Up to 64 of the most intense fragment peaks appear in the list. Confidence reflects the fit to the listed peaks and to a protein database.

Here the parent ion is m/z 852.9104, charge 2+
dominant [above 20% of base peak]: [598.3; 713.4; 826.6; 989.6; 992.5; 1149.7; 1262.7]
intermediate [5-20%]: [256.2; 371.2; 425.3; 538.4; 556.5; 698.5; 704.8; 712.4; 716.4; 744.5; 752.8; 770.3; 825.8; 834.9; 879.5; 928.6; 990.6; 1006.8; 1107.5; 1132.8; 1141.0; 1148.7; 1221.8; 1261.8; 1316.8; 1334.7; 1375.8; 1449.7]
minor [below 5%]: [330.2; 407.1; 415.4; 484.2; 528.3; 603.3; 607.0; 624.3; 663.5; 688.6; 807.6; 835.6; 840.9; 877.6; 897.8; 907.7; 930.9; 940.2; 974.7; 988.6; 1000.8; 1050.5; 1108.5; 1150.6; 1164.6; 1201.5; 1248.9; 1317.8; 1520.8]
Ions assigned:
mz,ion
256.2,y2
330.2,b3
371.2,y3
425.3,b4-H2O
484.2,y4
528.3,a5
538.4,b5-H2O
556.5,b5
598.3,y5
698.5,b6-H2O
713.4,y6
716.4,b6
826.6,y7
879.5,b7
974.7,b8-H2O
989.6,y8
990.6,y8 isotope
992.5,b8
1107.5,b9
1108.5,b9 isotope
1149.7,y9
1150.6,y9 isotope
1262.7,y10
1316.8,b11-H2O
1334.7,b11
1375.8,y11
1449.7,b12
1520.8,b13
Proposed sequence: EAEILC[+57.0215]YIDNIDAR[+10.0083]
How sure: 99%
Modified residues: carbamidomethylation on C6 and a heavy SILAC label on R14
Intensity explained: 72%
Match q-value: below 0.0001
Protein: Cmp binding factor 1 (NWMN_1734, A0A0H3KHB0)
Protein's organism: Staphylococcus aureus
Order not fixed by the main ion series: E1-E3

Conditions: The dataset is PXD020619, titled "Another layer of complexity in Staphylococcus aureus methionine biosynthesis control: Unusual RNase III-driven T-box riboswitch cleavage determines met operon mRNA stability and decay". The sample was sourced from Staphylococcus aureus subsp. aureus str. Newman. Conditions of this sample: strain: Newman; material: cells; medium: chemically defined medium without methionine; treatment: methionine addition after methionine deprivation; dose: 10 mM methionine. Enzymatic digestion was performed using trypsin. Fragment masses are of low resolution, good to about 0.5 m/z.